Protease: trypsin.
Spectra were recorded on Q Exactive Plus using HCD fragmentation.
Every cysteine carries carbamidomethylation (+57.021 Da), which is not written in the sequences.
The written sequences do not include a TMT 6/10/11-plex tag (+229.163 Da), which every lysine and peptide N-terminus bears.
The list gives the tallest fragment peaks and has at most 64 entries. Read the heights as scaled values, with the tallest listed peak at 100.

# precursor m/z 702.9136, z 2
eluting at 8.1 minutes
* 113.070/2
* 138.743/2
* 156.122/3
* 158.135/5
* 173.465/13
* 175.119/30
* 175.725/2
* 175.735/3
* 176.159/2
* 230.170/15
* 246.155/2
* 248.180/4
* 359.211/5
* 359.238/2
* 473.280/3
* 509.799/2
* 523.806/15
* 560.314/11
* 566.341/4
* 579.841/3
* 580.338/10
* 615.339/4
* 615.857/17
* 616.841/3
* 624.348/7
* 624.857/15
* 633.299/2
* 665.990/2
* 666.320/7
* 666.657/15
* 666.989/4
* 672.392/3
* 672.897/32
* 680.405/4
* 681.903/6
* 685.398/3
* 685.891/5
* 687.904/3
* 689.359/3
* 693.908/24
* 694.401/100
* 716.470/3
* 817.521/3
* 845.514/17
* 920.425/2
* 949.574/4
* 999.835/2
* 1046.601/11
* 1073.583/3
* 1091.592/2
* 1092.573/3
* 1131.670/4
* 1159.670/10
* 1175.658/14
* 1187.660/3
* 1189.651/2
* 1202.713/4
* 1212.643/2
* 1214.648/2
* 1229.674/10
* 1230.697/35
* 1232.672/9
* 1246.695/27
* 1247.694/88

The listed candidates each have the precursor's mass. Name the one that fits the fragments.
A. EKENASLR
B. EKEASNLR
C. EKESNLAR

Chosen: C (EKESNLAR). The b and y ion matches total 10 for A, 10 for B and 14 for C.

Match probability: 0.99
Matched peaks: y1+ at 175.119, y2+ at 246.155, y3+ at 359.238, y4+ at 473.280, y5+ at 560.314, y6+ at 689.359, b1+ at 359.211, b2+ at 716.470, b3+ at 845.514, b5+ at 1046.601, b6+ at 1159.670, b6++ at 580.338, b7+ at 1230.697, b7++ at 615.857, a3+ at 817.521, a6+ at 1131.670, a7+ at 1202.713, precursor-H2O++ at 693.908, precursor-NH3++ at 694.401, whole tag at 230.170